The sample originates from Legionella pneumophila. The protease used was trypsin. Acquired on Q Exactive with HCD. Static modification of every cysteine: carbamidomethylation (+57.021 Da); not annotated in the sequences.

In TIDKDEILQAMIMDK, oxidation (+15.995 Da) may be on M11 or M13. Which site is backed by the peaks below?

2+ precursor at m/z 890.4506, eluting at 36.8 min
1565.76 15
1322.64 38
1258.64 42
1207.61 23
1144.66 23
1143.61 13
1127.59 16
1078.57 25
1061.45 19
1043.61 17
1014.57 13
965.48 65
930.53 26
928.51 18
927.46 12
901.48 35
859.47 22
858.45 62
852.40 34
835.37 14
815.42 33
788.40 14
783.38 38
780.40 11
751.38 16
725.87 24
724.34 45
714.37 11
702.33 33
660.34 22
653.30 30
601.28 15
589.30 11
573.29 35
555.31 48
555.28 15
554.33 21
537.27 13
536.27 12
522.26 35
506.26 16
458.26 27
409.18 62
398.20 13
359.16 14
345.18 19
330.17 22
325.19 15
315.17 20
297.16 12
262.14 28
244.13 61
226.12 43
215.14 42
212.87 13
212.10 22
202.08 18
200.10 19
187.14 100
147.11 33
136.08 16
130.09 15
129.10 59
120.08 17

The residue carrying it is M13: TIDKDEILQAMIM(+15.99)DK. Evidence: y3 at 409.18, y4 at 522.26 and b11 at 1258.64. Fits M13. Does not fit M11.

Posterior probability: 99%
Fragment annotation:
  187.14 a2
  965.48 y8
  858.45 parent-CH4SO 2+
  409.18 y3
  244.13 y2-H2O
  129.10 y1-H2O
  724.34 y6
  215.14 b2
  1258.64 b11
  1322.64 y11
  783.38 y13 2+
  573.29 b5
  522.26 y4
  901.48 y8-CH4SO
  852.40 y7
  147.11 y1
  702.33 b6
  815.42 b7
  653.30 y5
  262.14 y2
  458.26 b4
  1078.57 y9
  725.87 y12 2+
  1207.61 y10
  330.17 b3
  660.34 y6-CH4SO
  200.10 int(QA)
  345.18 y3-CH4SO
  928.51 b8
  751.38 y13-CH4SO 2+
  1127.59 b10
  1565.76 y13
  130.09 y1-NH3
  555.28 b5-H2O
  788.40 y7-CH4SO
  835.37 y7-NH3
  359.16 int(DKD)
  1014.57 y9-CH4SO
  1143.61 y10-CH4SO
  589.30 y5-CH4SO